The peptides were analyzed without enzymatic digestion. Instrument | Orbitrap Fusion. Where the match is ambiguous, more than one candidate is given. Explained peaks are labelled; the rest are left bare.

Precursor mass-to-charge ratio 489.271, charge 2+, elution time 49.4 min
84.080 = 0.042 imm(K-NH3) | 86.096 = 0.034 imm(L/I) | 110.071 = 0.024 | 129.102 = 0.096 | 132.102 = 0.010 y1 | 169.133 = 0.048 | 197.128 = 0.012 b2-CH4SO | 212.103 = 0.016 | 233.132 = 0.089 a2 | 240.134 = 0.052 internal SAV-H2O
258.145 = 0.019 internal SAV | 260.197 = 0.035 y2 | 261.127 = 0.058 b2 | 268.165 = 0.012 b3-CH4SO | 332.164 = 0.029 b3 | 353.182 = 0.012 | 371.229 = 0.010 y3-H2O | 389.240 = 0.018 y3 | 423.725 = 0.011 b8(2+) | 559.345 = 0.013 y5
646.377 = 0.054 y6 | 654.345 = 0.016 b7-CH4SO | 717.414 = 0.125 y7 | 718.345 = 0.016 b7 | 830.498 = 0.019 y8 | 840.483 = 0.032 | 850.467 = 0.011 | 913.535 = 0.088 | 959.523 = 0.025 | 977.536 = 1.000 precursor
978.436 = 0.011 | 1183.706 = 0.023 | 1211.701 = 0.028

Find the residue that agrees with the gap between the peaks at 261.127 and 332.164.
The distance between the peaks is 71.037, which fits the residue mass of alanine (A), 71.037.

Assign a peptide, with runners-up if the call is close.
- M(ox)LASAVEKL | near certain, 99%

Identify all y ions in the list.
y1, y2, y3, y5, y6, y7 and y8.

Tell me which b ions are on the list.
b2, b3, b7 and b8.

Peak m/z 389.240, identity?
The peak at m/z 389.240 is assigned to y3, which represents the last 3 residues (EKL), charge 1+.

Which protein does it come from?
Inositol 1,4,5-trisphosphate-gated calcium channel ITPR3 (ITPR3, Q14573), residues 451 to 459.